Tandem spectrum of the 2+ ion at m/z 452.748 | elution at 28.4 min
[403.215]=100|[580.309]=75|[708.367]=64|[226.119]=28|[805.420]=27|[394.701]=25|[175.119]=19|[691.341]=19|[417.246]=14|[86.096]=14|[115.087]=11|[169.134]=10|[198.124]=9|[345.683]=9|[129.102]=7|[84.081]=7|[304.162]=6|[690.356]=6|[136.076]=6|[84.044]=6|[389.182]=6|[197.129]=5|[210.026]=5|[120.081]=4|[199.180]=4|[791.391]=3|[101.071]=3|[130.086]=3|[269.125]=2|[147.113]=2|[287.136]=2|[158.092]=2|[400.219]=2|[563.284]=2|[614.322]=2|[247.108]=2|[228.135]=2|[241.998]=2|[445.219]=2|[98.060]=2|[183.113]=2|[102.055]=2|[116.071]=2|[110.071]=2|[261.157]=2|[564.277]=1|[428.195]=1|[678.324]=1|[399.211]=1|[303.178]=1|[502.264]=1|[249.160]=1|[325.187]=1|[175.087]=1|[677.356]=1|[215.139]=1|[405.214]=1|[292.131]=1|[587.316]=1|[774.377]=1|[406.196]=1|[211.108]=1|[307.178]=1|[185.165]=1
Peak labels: imm E-H2O (84.044), imm L/I (86.096), imm Q (101.071), imm E (102.055), imm Y (136.076), y1-NH3 (158.092), a2 (169.134), y1 (175.119), b2 (197.129), int PQ-CO (198.124), int PQ (226.119), y2-NH3 (287.136), int QY (292.131), y2 (304.162), b3-H2O (307.178), b3 (325.187), y5-H2O++ (345.683), int PQY (389.182), y6-NH3++ (394.701), y3-NH3 (400.219), y6++ (403.215), int QYL (405.214), int YLE (406.196), y3 (417.246), int PQYL (502.264), y4-NH3 (563.284), y4 (580.309), y5-H2O (690.356), y5-NH3 (691.341), y5 (708.367), y6 (805.420)
Sequences that fit:
#1 VPQYLER 0.99
Cleavages seen: 6 of 6
Source protein: Inactive ATP-dependent zinc metalloprotease FTSHI 2 (KIW84_058165, A0A9D5APW6)
Residues: 412-418
Order not shown by the fragments: none

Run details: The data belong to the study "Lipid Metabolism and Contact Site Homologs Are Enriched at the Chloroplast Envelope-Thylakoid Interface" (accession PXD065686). Organism(s): Lathyrus oleraceus. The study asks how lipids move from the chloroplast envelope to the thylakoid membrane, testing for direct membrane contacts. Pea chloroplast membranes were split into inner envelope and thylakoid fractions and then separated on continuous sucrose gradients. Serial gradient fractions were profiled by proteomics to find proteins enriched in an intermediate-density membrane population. Conditions of this sample: material: chloroplast membrane fraction; extract: sucrose gradient membrane fraction, in-gel tryptic digest. Enzyme: trypsin. MS instrument: Orbitrap Eclipse.